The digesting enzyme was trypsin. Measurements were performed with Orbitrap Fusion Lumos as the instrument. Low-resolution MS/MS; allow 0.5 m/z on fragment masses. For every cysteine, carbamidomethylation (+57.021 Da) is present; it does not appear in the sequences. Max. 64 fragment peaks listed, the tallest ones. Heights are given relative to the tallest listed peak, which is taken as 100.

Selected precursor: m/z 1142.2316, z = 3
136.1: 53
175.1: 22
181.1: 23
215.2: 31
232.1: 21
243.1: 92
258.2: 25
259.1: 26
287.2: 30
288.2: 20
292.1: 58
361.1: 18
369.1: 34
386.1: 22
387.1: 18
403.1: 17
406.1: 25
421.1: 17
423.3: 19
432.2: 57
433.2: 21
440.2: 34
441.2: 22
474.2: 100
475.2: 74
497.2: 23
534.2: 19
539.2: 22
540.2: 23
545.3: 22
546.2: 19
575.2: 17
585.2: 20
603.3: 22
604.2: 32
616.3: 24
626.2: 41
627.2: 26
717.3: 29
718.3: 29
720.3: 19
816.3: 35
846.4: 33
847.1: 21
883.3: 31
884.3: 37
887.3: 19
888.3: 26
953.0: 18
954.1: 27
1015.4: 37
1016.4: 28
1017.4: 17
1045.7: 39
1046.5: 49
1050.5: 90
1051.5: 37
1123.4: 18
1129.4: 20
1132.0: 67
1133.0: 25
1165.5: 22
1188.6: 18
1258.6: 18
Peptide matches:
1. DYPSALAKLESLDEVTEAYYTTGHYSIFIK (tentative, 60%)
Precursor neutral mass: 3423.673 Da
Assigned peaks:
136.1: 53 <Imm-Y>
175.1: 22 <?>
181.1: 23 <?>
215.2: 31 <?>
232.1: 21 <?>
243.1: 92 <?>
258.2: 25 <?>
259.1: 26 <?>
287.2: 30 <?>
288.2: 20 <?>
292.1: 58 <?>
361.1: 18 <?>
369.1: 34 <?>
386.1: 22 <?>
387.1: 18 <?>
403.1: 17 <?>
406.1: 25 <?>
421.1: 17 <?>
423.3: 19 <?>
432.2: 57 <?>
433.2: 21 <?>
440.2: 34 <?>
441.2: 22 <?>
474.2: 100 <?>
475.2: 74 <?>
497.2: 23 <?>
534.2: 19 <b5>
539.2: 22 <?>
540.2: 23 <?>
545.3: 22 <?>
546.2: 19 <?>
575.2: 17 <?>
585.2: 20 <?>
603.3: 22 <?>
604.2: 32 <?>
616.3: 24 <?>
626.2: 41 <?>
627.2: 26 <?>
717.3: 29 <?>
718.3: 29 <?>
720.3: 19 <?>
816.3: 35 <b15++>
846.4: 33 <b8>
847.1: 21 <y14++>
883.3: 31 <?>
884.3: 37 <?>
887.3: 19 <?>
888.3: 26 <?>
953.0: 18 <?>
954.1: 27 <?>
1015.4: 37 <?>
1016.4: 28 <?>
1017.4: 17 <?>
1045.7: 39 <?>
1046.5: 49 <?>
1050.5: 90 <?>
1051.5: 37 <?>
1123.4: 18 <?>
1129.4: 20 <?>
1132.0: 67 <?>
1133.0: 25 <?>
1165.5: 22 <?>
1188.6: 18 <?>
1258.6: 18 <?>